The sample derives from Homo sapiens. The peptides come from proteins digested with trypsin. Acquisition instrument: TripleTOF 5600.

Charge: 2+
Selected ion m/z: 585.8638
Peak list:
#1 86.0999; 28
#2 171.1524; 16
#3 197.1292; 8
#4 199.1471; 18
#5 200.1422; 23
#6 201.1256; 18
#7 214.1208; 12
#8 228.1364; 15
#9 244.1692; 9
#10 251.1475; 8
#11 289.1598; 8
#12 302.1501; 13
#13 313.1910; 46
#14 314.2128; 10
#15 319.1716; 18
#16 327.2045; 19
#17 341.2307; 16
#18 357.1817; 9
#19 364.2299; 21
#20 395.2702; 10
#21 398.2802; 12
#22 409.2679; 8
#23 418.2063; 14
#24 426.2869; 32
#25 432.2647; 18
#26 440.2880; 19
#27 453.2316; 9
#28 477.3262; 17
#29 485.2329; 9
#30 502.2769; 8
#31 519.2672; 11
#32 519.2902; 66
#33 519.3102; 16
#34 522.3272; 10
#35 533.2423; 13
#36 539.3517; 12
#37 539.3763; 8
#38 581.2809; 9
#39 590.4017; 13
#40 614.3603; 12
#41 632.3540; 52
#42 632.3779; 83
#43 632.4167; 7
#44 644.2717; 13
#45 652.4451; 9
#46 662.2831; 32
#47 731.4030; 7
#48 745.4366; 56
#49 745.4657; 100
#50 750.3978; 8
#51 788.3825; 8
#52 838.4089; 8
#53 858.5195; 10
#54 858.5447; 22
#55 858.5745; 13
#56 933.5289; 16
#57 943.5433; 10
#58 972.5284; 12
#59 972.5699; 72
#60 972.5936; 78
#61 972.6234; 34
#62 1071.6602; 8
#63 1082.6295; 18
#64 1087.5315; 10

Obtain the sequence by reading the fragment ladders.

A precursor at m/z 585.8638 with charge 2+ means a neutral mass of 1169.713 Da.

From the C-terminus, the y series, with water plus one proton (19.018) as its origin:
y(n) 319.1716: +300.1538 = a gap, left open
y(n) 432.2647: +113.0931 = L/I
y(n) 519.2902: +87.0255 = S
y(n) 632.3779: +113.0877 = L/I
y(n) 745.4657: +113.0878 = L/I
y(n) 858.5447: +113.0790 = L/I
y(n) 972.5936: +114.0489 = N
y(n) 1071.6602: +99.0666 = V
Gap between the last y ion and the whole peptide (MH+): 99.06 = V

b ladder from the N-terminus, baseline proton = 1.007:
b2 199.1471: +198.1398 = a gap consistent with V + V
b3 313.1910: +114.0439 = N
b5 539.3517: +226.1607 = a gap consistent with L/I + L/I
b6 652.4451: +113.0934 = L/I

Together the steps give VVNLLLSL<gap 300.1538>, with each open stretch written as its mass. Mass does not tell L from I, so L stands for either.

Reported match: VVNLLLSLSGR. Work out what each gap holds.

300.1538 Da is SGR, whose residues add up to 300.155.
Calculated mass 1169.713 Da; observed 1169.713 Da.

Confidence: very high, 99%
Peak labels: 319.1716 -> y(3), 432.2647 -> y(4), 519.2902 -> y(5), 632.3779 -> y(6), 745.4657 -> y(7), 858.5447 -> y(8), 972.5936 -> y(9), 1071.6602 -> y(10), 199.1471 -> b(2), 313.1910 -> b(3), 539.3517 -> b(5), 652.4451 -> b(6), 302.1501 -> y(3)-NH3, 251.1475 -> y(5)-H2O++, 614.3603 -> y(6)-H2O, 364.2299 -> y(7)-H2O++, 522.3272 -> b(5)-NH3, 171.1524 -> a(2), 200.1422 -> int(NL-CO), 201.1256 -> int(LS), 214.1208 -> int(VN), 228.1364 -> int(NL), 314.2128 -> int(LLS), 327.2045 -> int(VNL), 440.2880 -> int(VNLL), 86.0999 -> imm. L/I